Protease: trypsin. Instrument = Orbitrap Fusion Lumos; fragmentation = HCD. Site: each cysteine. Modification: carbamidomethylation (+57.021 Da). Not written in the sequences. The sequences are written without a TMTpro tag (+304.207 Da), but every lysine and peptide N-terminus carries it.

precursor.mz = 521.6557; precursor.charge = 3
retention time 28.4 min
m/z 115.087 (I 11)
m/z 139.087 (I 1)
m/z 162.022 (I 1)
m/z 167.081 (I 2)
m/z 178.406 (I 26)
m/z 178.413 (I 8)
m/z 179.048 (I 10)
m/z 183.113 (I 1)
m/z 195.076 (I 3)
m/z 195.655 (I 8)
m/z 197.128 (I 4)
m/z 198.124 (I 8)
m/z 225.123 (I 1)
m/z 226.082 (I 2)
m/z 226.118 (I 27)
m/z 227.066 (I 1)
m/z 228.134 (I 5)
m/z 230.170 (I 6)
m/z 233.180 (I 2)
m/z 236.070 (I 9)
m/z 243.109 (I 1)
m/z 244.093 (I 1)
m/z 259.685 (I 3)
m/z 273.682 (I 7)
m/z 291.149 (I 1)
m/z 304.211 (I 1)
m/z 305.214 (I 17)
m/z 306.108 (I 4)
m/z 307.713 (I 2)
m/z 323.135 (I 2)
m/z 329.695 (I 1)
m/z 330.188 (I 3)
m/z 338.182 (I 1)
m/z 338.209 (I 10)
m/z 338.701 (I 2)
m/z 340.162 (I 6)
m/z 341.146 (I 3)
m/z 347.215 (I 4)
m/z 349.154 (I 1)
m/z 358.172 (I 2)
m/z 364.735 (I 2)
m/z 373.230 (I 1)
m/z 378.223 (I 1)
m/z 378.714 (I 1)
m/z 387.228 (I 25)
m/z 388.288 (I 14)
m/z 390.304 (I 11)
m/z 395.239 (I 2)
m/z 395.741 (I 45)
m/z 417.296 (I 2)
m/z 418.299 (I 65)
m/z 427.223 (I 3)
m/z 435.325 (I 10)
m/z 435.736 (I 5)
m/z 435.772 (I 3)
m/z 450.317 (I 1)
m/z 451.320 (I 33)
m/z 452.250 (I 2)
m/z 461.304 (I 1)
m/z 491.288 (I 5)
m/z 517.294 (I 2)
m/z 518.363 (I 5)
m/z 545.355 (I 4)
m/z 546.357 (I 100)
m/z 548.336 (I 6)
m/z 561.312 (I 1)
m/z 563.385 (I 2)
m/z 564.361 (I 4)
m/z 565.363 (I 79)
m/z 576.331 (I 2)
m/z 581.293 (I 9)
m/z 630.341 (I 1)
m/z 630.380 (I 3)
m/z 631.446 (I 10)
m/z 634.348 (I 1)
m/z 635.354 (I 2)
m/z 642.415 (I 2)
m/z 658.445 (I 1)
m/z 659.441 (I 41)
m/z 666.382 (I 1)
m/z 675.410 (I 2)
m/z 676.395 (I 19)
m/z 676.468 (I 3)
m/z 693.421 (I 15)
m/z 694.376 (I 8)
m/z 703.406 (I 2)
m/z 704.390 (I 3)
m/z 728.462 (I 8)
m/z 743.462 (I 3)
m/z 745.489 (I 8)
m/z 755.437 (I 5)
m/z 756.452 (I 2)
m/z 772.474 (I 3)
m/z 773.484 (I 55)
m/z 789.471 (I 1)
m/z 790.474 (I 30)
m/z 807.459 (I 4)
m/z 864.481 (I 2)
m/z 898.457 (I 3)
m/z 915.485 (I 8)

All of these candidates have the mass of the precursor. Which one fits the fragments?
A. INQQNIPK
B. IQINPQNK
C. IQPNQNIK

Option: B; peptide: IQINPQNK. b and y ions matched to peaks: 2 for A, 10 for B and 3 for C.

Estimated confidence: 99%
Identified fragments: 198.124 -> PQ-CO internal | 226.118 -> PQ internal | 228.134 -> IN internal | 243.109 -> QN internal | 305.214 -> whole tag | 338.701 -> y3-NH3^2 | 340.162 -> NPQ internal | 347.215 -> y3^2 | 387.228 -> y4-NH3^2 | 390.304 -> a1 | 395.741 -> y4^2 | 418.299 -> b1 | 451.320 -> y1 | 518.363 -> a2 | 546.357 -> b2 | 548.336 -> y2-NH3 | 565.363 -> y2 | 631.446 -> a3 | 642.415 -> b3-NH3 | 659.441 -> b3 | 675.410 -> y3-H2O | 676.395 -> y3-NH3 | 693.421 -> y3 | 745.489 -> a4 | 756.452 -> b4-NH3 | 773.484 -> b4 | 790.474 -> y4